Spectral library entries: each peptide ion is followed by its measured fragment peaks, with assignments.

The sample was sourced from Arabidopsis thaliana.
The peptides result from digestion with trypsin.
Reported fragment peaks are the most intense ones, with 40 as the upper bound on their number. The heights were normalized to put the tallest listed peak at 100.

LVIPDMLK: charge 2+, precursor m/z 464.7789
147.112 2 y(1)
181.111 2
183.245 2
185.164 70 a(2)
195.616 2
207.415 2
213.086 29 int PD
213.157 45 b(2)
260.196 9 y(2)
298.828 2
302.160 4 y(5)²⁺
326.169 5 int IPD
326.242 2 b(3)
344.126 45 int PDM
381.216 2
391.236 16 y(3)
429.215 18
457.208 30 int IPDM
506.259 4 y(4)
507.727 3
542.302 4
570.295 4
585.306 4 y(5)-H2O
603.313 100 y(5)
716.397 61 y(6)
815.474 4 y(7)
ID confidence: 99%

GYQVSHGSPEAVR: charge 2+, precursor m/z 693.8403
147.112 5
175.118 25 y(1)
193.096 26 a(2)
221.091 13 b(2)
225.097 7 int SH
228.132 3 int QV
238.117 4
248.160 3
292.128 4 int YQ
297.157 3
332.226 3
345.223 15 y(3)
349.149 49 b(3)
395.519 4
426.718 22 y(8)²⁺
448.215 5 b(4)
470.232 11 y(9)²⁺
508.181 3
520.268 4
548.269 4
571.314 22 y(5)
574.789 6 y(11)-H2O²⁺
575.286 12 y(11)-NH3²⁺
584.301 5
626.303 3
644.312 5 a(6)
658.348 6 y(6)
665.321 3 y(12)²⁺
672.308 6 b(6)
676.326 4
685.845 7
715.367 85 y(7)
764.349 4
772.148 4
852.427 57 y(8)
922.454 4
939.457 100 y(9)
1038.527 39 y(10)
1114.498 4
1166.584 5 y(11)
ID confidence: 99%

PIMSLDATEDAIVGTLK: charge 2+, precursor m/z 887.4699
147.112 12 y(1)
183.148 88 a(2)
202.082 6
211.143 73 b(2)
219.080 9 int MS
260.198 7 y(2)
263.138 18
314.151 8
342.182 24 b(3)
393.249 8
411.205 16 b(4)-H2O
418.264 30 y(4)
429.216 23 b(4)
447.191 8 int MSLD
457.713 8
514.303 7
517.333 32 y(5)
524.290 9 b(5)-H2O
630.419 10 y(6)
636.269 6
654.284 9
657.323 20 b(6)
701.455 18 y(7)
716.310 7
781.414 7
815.457 11
816.470 23 y(8)
878.458 8 parent-H2O²⁺
945.523 25 y(9)
1046.583 40 y(10)
1060.535 9
1094.542 11
1117.608 49 y(11)
1144.517 10 b(11)
1214.631 14 y(12)-H2O
1232.633 100 y(12)
1345.720 37 y(13)
1414.715 11
1432.750 80 y(14)
1563.787 95 y(15)
ID confidence: 99%

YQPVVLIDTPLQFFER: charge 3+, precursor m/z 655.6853
169.132 19
175.112 21
181.096 26
183.148 13
197.127 26
235.106 80
263.101 27
275.101 8 b(2)-NH3
292.127 26 b(2)
296.195 39 int PVV
320.122 15
339.201 9 int PLQ
381.284 8
389.142 9
409.279 23 int PVVL
419.241 18
451.227 11 y(3)
460.178 10
468.747 15 y(7)²⁺
522.361 8 int PVVLI
534.267 27
587.315 11 b(5)
598.294 36 y(4)
637.386 9 int PVVLID
700.401 23 b(6)
709.325 9 y(5)-NH3
720.345 71
726.352 43 y(5)
833.428 66
839.437 30 y(6)
904.464 45
936.487 100 y(7)
991.499 28
1030.511 8
1037.532 26 y(8)
1048.520 98
1134.554 11 y(9)-H2O
1152.560 35 y(9)
1265.646 15 y(10)
1378.733 10 y(11)
ID confidence: 99%

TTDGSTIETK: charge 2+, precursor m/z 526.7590
140.070 1
141.065 1
147.112 7 y(1)
157.096 16
159.076 2
175.107 32 a(2)
180.078 1
185.091 9 b(2)-H2O
187.142 2 int TI-CO
189.086 2 int ST
199.823 1
203.102 18 b(2)
215.139 2 int TI
217.082 3 int TD
242.077 2
244.165 3
248.159 15 y(2)
300.116 2 b(3)-H2O
325.112 3
341.181 3
343.124 11
359.195 17 y(3)-H2O
361.131 2 int TDGS
362.139 2
377.202 11 y(3)
403.779 2
456.207 3
477.236 2
490.285 6 y(4)
496.240 4
591.332 11 y(5)
678.364 10 y(6)
686.290 2
717.369 3 y(7)-H2O
735.386 31 y(7)
832.399 13 y(8)-H2O
850.411 100 y(8)
872.361 3
940.471 8
951.459 12 y(9)
ID confidence: 99%